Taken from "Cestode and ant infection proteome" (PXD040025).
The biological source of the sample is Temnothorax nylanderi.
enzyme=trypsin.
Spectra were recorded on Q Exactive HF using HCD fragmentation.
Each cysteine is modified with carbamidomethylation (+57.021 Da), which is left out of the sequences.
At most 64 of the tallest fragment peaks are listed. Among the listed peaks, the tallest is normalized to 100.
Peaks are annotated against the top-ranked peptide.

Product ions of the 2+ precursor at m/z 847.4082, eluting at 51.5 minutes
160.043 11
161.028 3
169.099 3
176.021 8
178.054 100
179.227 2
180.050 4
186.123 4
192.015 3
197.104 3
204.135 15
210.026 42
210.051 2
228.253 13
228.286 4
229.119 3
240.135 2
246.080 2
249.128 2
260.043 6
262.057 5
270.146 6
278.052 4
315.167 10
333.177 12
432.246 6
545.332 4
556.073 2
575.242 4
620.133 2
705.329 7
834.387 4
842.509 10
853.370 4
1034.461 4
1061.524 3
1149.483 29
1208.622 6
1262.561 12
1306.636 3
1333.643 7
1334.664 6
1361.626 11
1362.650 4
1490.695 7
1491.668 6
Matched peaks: none
Sequences that fit: no confident match
Precursor neutral mass: 1692.802 Da